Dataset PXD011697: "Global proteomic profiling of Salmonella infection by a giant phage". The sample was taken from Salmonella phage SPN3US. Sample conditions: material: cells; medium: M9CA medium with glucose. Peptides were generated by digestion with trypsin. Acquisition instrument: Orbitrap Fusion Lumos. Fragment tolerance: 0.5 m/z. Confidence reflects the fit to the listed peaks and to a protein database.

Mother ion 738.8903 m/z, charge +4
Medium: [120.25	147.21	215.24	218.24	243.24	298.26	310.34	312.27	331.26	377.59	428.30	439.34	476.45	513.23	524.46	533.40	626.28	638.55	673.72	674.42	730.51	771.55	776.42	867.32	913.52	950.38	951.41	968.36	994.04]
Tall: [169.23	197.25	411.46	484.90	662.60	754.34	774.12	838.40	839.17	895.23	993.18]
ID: SQHC[Carbamidomethyl]LQLTPVLESLAAQYHGQFILAK (99%)
PTMs: carbamidomethylation on C4; Formula: C133H210N36O38S; Matched intensity: 57%; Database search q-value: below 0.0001; Observed mass: 2951.532 Da
Fragment assignments: y16++ = 895.23, y18++ = 993.18, y14++ = 774.12, y18+++ = 662.60, b6+ = 754.34, b8++ = 484.90, y15++ = 838.40, b8+ = 968.36, b7+ = 867.32, y11++ = 638.55, y7+ = 776.42, b5+ = 626.28, b6++ = 377.59, y2+ = 218.24, y3+ = 331.26, y8+ = 913.52, y13++ = 730.51, b9++ = 533.40, b4+ = 513.23, y1+ = 147.21